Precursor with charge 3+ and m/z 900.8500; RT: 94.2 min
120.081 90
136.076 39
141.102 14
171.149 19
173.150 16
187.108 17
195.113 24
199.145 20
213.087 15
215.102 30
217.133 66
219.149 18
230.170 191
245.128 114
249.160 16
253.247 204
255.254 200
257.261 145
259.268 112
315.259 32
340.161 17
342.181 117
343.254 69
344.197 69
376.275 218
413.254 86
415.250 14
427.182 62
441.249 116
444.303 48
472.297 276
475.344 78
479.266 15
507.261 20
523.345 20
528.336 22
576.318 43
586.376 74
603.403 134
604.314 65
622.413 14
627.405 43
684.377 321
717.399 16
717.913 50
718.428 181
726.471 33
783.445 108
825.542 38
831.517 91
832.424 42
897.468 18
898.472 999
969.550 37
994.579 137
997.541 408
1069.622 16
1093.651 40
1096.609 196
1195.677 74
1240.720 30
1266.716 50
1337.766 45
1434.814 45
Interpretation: [TMT6plex]-LEPDVDVVVAPPFVYIDQVK[TMT6plex]
Match probability: 99%
Mods: a TMT 6/10/11-plex tag on the N-terminus and a TMT 6/10/11-plex tag on K20; Precursor error: +3.3 ppm; Share of listed intensity explained: 81%; Bonds covered: 18 of 19; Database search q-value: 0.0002; From protein: Triosephosphate isomerase, chloroplastic (KIW84_031555, A0A9D5B0R7); Measured neutral mass: 2699.528 Da
Identified fragments: 376.275 is y1, 475.344 is y2, 603.403 is y3, 718.428 is y4, 831.517 is y5, 994.579 is y6, 1093.651 is y7, 1240.720 is y8, 1337.766 is y9, 1434.814 is y10, 717.913 is y10++, 343.254 is b1, 472.297 is b2, 684.377 is b4, 783.445 is b5, 898.472 is b6, 997.541 is b7, 1096.609 is b8, 1195.677 is b9, 1266.716 is b10, 586.376 is y3-NH3, 315.259 is a1, 444.303 is a2, 969.550 is a7, 171.149 is internal VV-CO, 187.108 is internal DV-CO, 195.113 is internal PP, 199.145 is internal VV, 213.087 is internal PD, 215.102 is internal DV, 217.133 is internal PF-CO, 245.128 is internal PF, 342.181 is internal PPF, 344.197 is internal PFV, 427.182 is internal PDVD, 441.249 is internal PPFV, 507.261 is internal PFVY, 604.314 is internal PPFVY, 717.399 is internal PPFVYI, 120.081 is imm(F), 136.076 is imm(Y), 230.170 is tag ion

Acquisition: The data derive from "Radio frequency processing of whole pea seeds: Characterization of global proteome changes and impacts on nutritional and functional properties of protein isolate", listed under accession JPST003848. The sample under study is from Lathyrus oleraceus subsp. oleraceus. Conditions of this sample: material: seed protein isolate. Proteins were digested with trypsin. Instrument of acquisition: Q Exactive.